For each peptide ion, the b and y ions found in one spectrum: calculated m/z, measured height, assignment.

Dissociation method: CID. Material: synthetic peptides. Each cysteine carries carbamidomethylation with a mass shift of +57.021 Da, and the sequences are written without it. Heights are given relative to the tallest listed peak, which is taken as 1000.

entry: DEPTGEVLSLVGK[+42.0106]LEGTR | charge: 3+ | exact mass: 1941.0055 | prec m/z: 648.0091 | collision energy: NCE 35
[245.077, 220] "b2" / [276.167, 90] "y2" / [288.161, 20] "y5^2" / [333.188, 250] "y3" / [342.130, 20] "b3" / [373.214, 20] "y6^2" / [401.725, 50] "y7^2" / [443.177, 10] "b4" / [451.259, 70] "y8^2" / [462.231, 190] "y4"
[500.199, 20] "b5" / [507.801, 80] "y9^2" / [551.317, 50] "y10^2" / [575.315, 170] "y5" / [607.859, 110] "y11^2" / [629.241, 530] "b6" / [657.393, 30] "y12^2" / [684.356, 130] "b13^2" / [721.914, 40] "y13^2" / [728.310, 100] "b7"
[740.898, 110] "b14^2" / [745.420, 70] "y6" / [750.425, 40] "y14^2" / [802.442, 230] "y7" / [805.420, 260] "b15^2" / [833.930, 60] "b16^2" / [841.394, 310] "b8" / [849.475, 1000] "y16^2" / [884.454, 180] "b17^2" / [901.510, 80] "y8"
[928.426, 70] "b9" / [1041.510, 100] "b10" / [1101.626, 10] "y10" / [1140.578, 80] "b11" / [1197.600, 30] "b12" / [1214.710, 10] "y11" / [1367.705, 60] "b13"
$$$$

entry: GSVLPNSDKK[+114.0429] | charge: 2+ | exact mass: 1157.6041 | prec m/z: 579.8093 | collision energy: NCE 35
[244.129, 130] "b3" / [261.156, 20] "y1" / [357.213, 160] "b4" / [389.251, 30] "y2" / [401.706, 130] "y6^2" / [458.248, 190] "y7^2" / [504.278, 10] "y3" / [507.783, 30] "y8^2" / [551.299, 20] "y9^2" / [591.310, 10] "y4"
[705.353, 30] "y5" / [770.368, 20] "b8" / [802.405, 1000] "y6" / [898.463, 20] "b9" / [915.489, 70] "y7"
$$$$

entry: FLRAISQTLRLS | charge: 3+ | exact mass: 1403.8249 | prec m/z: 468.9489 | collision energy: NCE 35
[219.134, 50] "y2" / [261.160, 100] "b2" / [295.187, 200] "y5^2" / [301.195, 250] "b5^2" / [344.711, 150] "b6^2" / [359.216, 150] "y6^2" / [375.235, 300] "y3" / [402.732, 250] "y7^2" / [408.740, 500] "b7^2" / [417.261, 50] "b3"
[459.274, 450] "y8^2" / [488.298, 750] "b4" / [572.844, 450] "y10^2" / [589.367, 1000] "y5" / [593.856, 750] "b10^2" / [601.382, 500] "b5" / [629.385, 100] "y11^2" / [650.398, 400] "b11^2" / [688.414, 200] "b6" / [717.425, 100] "y6"
[804.457, 100] "y7" / [816.473, 150] "b7"
$$$$

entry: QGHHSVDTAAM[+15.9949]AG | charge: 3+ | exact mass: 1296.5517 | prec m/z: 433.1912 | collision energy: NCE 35
[147.076, 110] "y2" / [294.112, 30] "y3" / [365.149, 20] "y4" / [467.212, 30] "b9^2" / [502.731, 210] "b10^2" / [576.249, 1000] "b11^2" / [611.767, 80] "b12^2"
$$$$

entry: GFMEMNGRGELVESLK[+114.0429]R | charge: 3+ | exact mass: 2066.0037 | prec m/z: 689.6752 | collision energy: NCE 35
[205.097, 10] "b2" / [309.190, 20] "y4^2" / [336.138, 50] "b3" / [373.711, 50] "y5^2" / [417.257, 350] "y2" / [423.246, 180] "y6^2" / [462.197, 70] "b8^2" / [465.180, 90] "b4" / [479.788, 80] "y7^2" / [490.707, 40] "b9^2"
[530.341, 260] "y3" / [544.309, 80] "y8^2" / [555.229, 160] "b10^2" / [572.820, 140] "y9^2" / [596.221, 250] "b5" / [611.771, 510] "b11^2" / [617.373, 770] "y4" / [650.870, 160] "y10^2" / [661.305, 990] "b12^2" / [679.381, 230] "y11^2"
[710.264, 60] "b6" / [725.826, 230] "b13^2" / [736.402, 470] "y12^2" / [746.416, 1000] "y5" / [767.285, 30] "b7" / [769.342, 190] "b14^2" / [801.923, 710] "y13^2" / [825.884, 210] "b15^2" / [845.484, 280] "y6" / [866.444, 420] "y14^2"
[923.386, 120] "b8" / [931.964, 700] "y15^2" / [946.953, 130] "b16^2" / [958.568, 100] "y7" / [980.408, 50] "b9" / [1005.498, 50] "y16^2" / [1087.611, 10] "y8" / [1109.450, 110] "b10" / [1144.632, 30] "y9" / [1222.534, 170] "b11"
[1321.603, 60] "b12" / [1450.645, 30] "b13"
$$$$

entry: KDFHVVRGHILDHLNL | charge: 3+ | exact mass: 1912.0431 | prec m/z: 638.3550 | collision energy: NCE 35
[246.145, 40] "y2" / [359.229, 20] "y3" / [441.751, 20] "b7^2" / [496.288, 30] "y4" / [516.285, 210] "y9^2" / [528.257, 30] "b4" / [538.791, 30] "b9^2" / [595.333, 1000] "b10^2" / [611.315, 40] "y5" / [627.325, 40] "b5"
[651.875, 30] "b11^2" / [693.404, 30] "y12^2" / [709.389, 100] "b12^2" / [724.399, 10] "y6" / [761.934, 30] "y13^2" / [777.918, 190] "b13^2" / [834.460, 420] "b14^2" / [835.468, 150] "y14^2" / [837.483, 20] "y7" / [882.494, 20] "b7"
[891.482, 60] "b15^2" / [892.981, 180] "y15^2" / [1031.563, 20] "y9"
$$$$

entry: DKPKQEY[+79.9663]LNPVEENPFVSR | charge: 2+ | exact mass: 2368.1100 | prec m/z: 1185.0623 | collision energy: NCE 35
[469.277, 20] "b4" / [587.299, 20] "y10^2" / [597.336, 10] "b5" / [605.341, 140] "y5" / [700.862, 20] "y12^2" / [719.383, 130] "y6" / [726.378, 30] "b6" / [848.426, 110] "y7" / [969.408, 20] "b7" / [977.469, 110] "y8"
[1014.975, 330] "y16^2" / [1054.490, 70] "b17^2" / [1063.501, 510] "y17^2" / [1076.537, 20] "y9" / [1082.492, 50] "b8" / [1127.549, 1000] "y18^2" / [1173.590, 180] "y10" / [1196.535, 30] "b9" / [1287.633, 130] "y11" / [1392.656, 30] "b11"
[1400.717, 50] "y12" / [1521.698, 60] "b12" / [1643.746, 50] "y13" / [1650.741, 40] "b13" / [1764.784, 60] "b14" / [1772.789, 20] "y14"
$$$$

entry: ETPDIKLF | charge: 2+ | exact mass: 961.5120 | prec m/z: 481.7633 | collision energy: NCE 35
[166.086, 40] "y1" / [231.098, 80] "b2" / [279.170, 20] "y2" / [366.718, 1000] "y6^2" / [407.265, 650] "y3" / [520.349, 40] "y4" / [635.376, 20] "y5" / [732.429, 270] "y6" / [797.440, 10] "b7"
$$$$

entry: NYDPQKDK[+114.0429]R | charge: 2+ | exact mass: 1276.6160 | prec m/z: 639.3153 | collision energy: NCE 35
[278.114, 100] "b2" / [373.677, 10] "b6^2" / [393.140, 100] "b3" / [394.722, 10] "y5^2" / [417.257, 1000] "y2" / [443.249, 840] "y6^2" / [500.762, 220] "y7^2" / [532.284, 130] "y3" / [582.294, 240] "y8^2" / [618.252, 30] "b5"
[660.379, 80] "y4" / [746.347, 10] "b6" / [788.437, 20] "y5" / [861.374, 500] "b7" / [885.490, 490] "y6" / [1000.517, 90] "y7" / [1103.512, 10] "b8"
$$$$

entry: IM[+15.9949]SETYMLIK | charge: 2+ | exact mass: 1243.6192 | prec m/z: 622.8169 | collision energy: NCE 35
[260.197, 45] "y2" / [261.127, 167] "b2" / [348.159, 61] "b3" / [373.281, 45] "y3" / [449.241, 15] "y7^2" / [477.201, 45] "b4" / [492.757, 15] "y8^2" / [504.321, 61] "y4" / [566.275, 212] "y9^2" / [578.249, 45] "b5"
[667.385, 61] "y5" / [741.312, 15] "b6" / [768.432, 136] "y6" / [872.353, 30] "b7" / [897.475, 91] "y7" / [984.507, 1000] "y8" / [985.437, 409] "b8" / [1098.521, 61] "b9" / [1131.542, 45] "y9"
$$$$

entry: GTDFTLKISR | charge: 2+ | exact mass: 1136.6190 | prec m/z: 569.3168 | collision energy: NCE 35
[175.119, 108] "y1" / [262.151, 226] "y2" / [274.103, 86] "b3" / [308.711, 32] "y5^2" / [359.235, 129] "y6^2" / [375.235, 516] "y3" / [382.203, 32] "b7^2" / [421.172, 108] "b4" / [432.769, 1000] "y7^2" / [438.745, 129] "b8^2"
[482.261, 97] "b9^2" / [490.282, 602] "y8^2" / [503.330, 817] "y4" / [522.219, 269] "b5" / [540.806, 269] "y9^2" / [616.414, 839] "y5" / [635.304, 151] "b6" / [717.462, 807] "y6" / [763.398, 65] "b7" / [864.530, 194] "y7"
[876.483, 183] "b8" / [963.515, 108] "b9" / [979.557, 204] "y8"
$$$$

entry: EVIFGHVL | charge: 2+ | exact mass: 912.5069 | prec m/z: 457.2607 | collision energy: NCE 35
[132.102, 20] "y1" / [229.118, 110] "b2" / [231.170, 10] "y2" / [286.663, 30] "y5^2" / [342.202, 80] "b3" / [343.205, 510] "y6^2" / [368.229, 50] "y3" / [391.713, 70] "b7^2" / [392.739, 10] "y7^2" / [425.251, 950] "y4"
[489.271, 20] "b4" / [572.319, 1000] "y5" / [685.403, 280] "y6" / [782.420, 40] "b7"
$$$$

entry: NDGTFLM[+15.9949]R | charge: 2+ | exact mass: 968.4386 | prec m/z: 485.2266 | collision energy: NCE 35
[175.119, 71] "y1" / [230.077, 405] "b2" / [287.099, 95] "b3" / [322.154, 190] "y2" / [342.181, 48] "y5^2" / [370.692, 119] "y6^2" / [388.146, 428] "b4" / [428.205, 119] "y7^2" / [435.238, 405] "y3" / [535.215, 48] "b5"
[582.307, 976] "y4" / [648.299, 48] "b6" / [683.354, 238] "y5" / [740.376, 1000] "y6" / [795.334, 48] "b7" / [855.403, 48] "y7"
$$$$

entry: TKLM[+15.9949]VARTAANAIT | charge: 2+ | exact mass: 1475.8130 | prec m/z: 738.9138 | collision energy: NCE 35
[587.324, 90] "b11^2" / [622.843, 570] "b12^2" / [660.375, 10] "b6" / [661.352, 20] "y7" / [679.385, 1000] "b13^2" / [816.476, 10] "b7" / [817.453, 20] "y8" / [888.490, 10] "y9" / [917.524, 10] "b8" / [988.561, 40] "b9"
[1059.598, 40] "b10" / [1134.594, 10] "y11" / [1244.678, 10] "b12" / [1247.678, 20] "y12"
$$$$